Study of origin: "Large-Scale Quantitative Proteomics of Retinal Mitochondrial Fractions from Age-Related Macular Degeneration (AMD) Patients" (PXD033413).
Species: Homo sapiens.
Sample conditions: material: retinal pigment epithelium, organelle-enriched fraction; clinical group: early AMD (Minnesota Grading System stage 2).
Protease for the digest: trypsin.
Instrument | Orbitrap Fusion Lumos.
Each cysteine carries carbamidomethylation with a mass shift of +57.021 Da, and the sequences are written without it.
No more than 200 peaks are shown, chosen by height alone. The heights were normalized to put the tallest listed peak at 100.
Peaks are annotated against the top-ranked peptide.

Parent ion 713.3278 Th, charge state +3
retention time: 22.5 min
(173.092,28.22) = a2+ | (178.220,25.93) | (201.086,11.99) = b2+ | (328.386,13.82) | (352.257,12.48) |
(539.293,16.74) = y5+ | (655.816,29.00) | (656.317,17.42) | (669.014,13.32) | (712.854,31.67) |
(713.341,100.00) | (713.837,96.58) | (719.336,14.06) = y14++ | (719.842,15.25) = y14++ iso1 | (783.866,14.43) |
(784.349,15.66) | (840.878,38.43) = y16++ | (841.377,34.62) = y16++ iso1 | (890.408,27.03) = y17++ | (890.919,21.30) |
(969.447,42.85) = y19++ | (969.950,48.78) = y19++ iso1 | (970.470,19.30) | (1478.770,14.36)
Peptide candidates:
#1 AEGTVNEGRPESDAADHTGPK	90%
Formula: C86H136N28O36
Precursor error: -2.6 ppm
Intensity explained: 40%
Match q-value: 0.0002
Protein match: Mitochondrial assembly of ribosomal large subunit protein 1 (MALSU1, Q96EH3)
Protein positions: 71-91
Organism: Homo sapiens
Measured neutral mass: 2136.962 Da
Residues the ladder does not order: A1-E2, G3-T4, N6-E7, G8-D16, H17-K21